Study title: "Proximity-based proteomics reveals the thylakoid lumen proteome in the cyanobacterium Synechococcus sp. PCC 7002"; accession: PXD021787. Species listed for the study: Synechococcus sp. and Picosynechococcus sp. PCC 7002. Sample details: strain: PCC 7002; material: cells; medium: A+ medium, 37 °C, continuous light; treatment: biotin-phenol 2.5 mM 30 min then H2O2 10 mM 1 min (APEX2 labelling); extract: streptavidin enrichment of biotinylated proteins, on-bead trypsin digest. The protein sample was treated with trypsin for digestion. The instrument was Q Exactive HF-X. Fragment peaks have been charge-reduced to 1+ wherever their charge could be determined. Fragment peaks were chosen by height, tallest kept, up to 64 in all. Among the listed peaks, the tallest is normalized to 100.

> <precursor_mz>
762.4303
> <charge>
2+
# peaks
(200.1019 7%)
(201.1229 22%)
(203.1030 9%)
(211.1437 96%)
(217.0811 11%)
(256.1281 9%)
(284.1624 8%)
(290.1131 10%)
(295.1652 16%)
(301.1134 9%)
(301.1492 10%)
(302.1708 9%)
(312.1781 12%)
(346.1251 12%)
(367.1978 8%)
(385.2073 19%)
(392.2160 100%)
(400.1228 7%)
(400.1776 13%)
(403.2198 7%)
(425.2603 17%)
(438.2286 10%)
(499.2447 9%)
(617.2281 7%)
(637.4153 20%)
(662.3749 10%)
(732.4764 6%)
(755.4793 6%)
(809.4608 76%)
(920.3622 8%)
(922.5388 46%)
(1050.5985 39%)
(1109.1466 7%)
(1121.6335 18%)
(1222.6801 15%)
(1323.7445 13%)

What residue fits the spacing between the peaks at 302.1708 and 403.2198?
Taking the difference yields 101.0490, in agreement with threonine (T), residue mass 101.0477.

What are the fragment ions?
312.1781: y2; 425.2603: y3; 637.4153: y5; 809.4608: y7; 922.5388: y8; 1050.5985: y9; 1121.6335: y10; 1222.6801: y11; 1323.7445: y12; 662.3749: y12^2+; 201.1229: b2; 302.1708: b3; 403.2198: b4; 284.1624: b3-H2O; 385.2073: b4-H2O; 200.1019: internal AQ; 203.1030: internal TT; 301.1492: internal TAQ

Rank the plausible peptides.
  SITTAQIGDLVLHR: 99%

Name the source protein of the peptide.
Transcriptional repressor NrdR (nrdR, B1XJ17, Picosynechococcus sp.), residues 102 to 115.

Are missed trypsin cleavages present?
Missed sites: 0.